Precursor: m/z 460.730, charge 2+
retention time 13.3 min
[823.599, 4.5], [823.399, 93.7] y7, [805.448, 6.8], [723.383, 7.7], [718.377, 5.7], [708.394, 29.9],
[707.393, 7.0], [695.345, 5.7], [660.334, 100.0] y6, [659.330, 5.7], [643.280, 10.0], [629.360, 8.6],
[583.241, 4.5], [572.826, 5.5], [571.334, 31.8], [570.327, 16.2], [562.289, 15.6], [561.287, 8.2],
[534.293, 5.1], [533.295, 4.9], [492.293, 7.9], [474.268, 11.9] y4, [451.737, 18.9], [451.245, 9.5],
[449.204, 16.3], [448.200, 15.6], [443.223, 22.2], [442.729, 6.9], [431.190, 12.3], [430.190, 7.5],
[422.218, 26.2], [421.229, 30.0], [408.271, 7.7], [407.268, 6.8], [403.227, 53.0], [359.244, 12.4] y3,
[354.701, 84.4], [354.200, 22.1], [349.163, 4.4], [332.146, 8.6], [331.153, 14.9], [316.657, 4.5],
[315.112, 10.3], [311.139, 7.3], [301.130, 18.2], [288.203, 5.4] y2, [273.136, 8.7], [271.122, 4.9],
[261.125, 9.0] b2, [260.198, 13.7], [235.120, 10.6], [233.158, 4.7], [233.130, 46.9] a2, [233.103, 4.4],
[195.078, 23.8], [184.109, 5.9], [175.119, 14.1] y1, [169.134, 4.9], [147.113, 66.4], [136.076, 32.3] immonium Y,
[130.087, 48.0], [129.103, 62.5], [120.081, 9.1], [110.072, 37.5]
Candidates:
  PYGEDALR	99%
PTMs: none | Theoretical neutral mass: 919.4399 Da | Explained intensity: 26% | Bonds covered: 6 of 7 | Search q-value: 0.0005 | Protein's organism: Acididesulfobacillus acetoxydans | Neutral mass: 919.445 Da
Likely co-fragmented peptide: NPHYFLK, charge 2, m/z 459.75; its peaks: y1 147.113, y2 260.198, b3 349.163, y3 407.268, y4 570.327, y5 707.393

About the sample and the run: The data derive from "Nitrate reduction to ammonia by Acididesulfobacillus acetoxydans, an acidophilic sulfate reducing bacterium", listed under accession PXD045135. The sample originates from Acididesulfobacillus acetoxydans. Experimental condition: strain: DSM 29876; material: cells; medium: anoxic basal medium with glycerol and yeast extract; time: mid-exponential phase; treatment: sulfate as electron acceptor (20 mM sulfate). The digestion used trypsin. Which instrument and fragmentation? Orbitrap Exploris 480 and HCD.